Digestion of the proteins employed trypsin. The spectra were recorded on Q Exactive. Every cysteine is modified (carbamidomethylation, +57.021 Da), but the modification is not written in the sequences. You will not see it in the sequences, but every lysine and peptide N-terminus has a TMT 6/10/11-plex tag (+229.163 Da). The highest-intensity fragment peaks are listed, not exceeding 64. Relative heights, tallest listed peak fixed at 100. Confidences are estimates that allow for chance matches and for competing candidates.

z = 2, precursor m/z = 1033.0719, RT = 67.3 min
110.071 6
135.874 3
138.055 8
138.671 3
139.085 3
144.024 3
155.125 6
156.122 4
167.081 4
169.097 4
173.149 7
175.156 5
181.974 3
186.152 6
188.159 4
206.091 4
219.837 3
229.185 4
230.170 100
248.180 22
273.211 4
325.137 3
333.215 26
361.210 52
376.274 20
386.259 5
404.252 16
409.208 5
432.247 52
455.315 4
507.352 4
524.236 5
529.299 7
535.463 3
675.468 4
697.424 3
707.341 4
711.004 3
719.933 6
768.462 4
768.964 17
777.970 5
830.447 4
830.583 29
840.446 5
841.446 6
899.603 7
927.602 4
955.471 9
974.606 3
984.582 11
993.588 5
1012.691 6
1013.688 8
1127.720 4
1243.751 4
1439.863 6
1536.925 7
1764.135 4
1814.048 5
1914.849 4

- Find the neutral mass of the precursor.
  2064.129 Da [(m/z − 1.00728) × 2].

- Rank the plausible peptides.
  MAPPVDDLS(ph)PKK (confidence 0.99)

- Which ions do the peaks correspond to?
  169.097: internal-AP; 230.170: whole tag; 333.215: a1; 361.210: b1; 376.274: y1; 404.252: a2; 409.208: internal-PPVD; 432.247: b2; 455.315: internal-PK; 524.236: internal-PPVDD; 529.299: b3; 719.933: y9-98^2; 768.462: y10-98^2; 830.583: y3; 840.446: b6; 899.603: y4-98; 955.471: b7; 1012.691: y5-98; 1127.720: y6-98

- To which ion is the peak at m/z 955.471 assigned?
  That peak, m/z 955.471, is b7: the first 7 residues (MAPPVDD), charge 1+.

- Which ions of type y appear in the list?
  y1 and y3.